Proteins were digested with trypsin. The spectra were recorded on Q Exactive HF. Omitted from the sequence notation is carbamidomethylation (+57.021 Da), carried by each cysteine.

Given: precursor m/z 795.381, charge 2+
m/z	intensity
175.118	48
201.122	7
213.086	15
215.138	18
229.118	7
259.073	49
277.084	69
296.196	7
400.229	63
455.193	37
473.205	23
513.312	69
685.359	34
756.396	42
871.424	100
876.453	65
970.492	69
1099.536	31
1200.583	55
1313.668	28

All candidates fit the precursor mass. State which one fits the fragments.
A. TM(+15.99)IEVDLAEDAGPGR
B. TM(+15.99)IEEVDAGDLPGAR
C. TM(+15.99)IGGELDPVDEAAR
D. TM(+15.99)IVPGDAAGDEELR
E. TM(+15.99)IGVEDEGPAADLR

Which one? B, TM(+15.99)IEEVDAGDLPGAR. Matches among the b and y ions: 2 for A, 8 for B, 1 for C, 1 for D and 1 for E.

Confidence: fairly confident, 95%
Interpreted peaks:
y9+	871.42
y5+	513.31
y10+	970.49
y4+	400.23
y1+	175.12
y8+	756.40
y7+	685.36
y11+	1099.54
b4-H2O+	473.21
int. EV	229.12
int. EV-CO	201.12